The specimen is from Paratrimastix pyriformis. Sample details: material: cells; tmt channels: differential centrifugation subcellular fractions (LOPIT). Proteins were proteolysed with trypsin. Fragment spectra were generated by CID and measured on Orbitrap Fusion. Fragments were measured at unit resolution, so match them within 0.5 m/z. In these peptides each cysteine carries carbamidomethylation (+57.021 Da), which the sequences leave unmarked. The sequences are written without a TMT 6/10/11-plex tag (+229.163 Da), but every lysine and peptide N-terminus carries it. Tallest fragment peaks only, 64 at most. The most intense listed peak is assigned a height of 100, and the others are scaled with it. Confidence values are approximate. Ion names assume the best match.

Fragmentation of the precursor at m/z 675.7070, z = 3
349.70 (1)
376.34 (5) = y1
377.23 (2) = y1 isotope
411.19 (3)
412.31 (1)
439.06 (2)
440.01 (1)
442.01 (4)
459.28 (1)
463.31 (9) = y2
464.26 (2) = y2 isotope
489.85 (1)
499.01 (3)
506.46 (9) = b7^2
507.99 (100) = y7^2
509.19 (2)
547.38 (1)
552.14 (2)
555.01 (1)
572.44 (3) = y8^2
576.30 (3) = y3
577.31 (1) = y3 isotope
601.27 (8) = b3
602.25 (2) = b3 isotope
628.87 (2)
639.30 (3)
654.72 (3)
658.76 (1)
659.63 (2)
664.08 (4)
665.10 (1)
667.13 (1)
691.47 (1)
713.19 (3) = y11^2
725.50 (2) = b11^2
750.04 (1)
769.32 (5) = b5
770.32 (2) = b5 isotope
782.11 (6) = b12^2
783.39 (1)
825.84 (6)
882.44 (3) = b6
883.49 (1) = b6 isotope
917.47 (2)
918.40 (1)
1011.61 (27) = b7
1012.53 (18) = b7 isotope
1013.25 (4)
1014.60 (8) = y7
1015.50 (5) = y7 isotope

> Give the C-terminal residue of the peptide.
That is lysine (K).

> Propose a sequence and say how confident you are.
NAWPALEPPEDLSK
Chance of being right: 99%
Next best: none

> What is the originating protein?
Actin binding protein (PAPYR_5280, A0ABQ8UHQ0), residues 273 to 286.

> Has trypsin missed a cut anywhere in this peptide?
No, none.

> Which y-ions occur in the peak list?
y1, y2, y3, y7, y8 and y11.

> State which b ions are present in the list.
b3, b5, b6, b7, b11 and b12.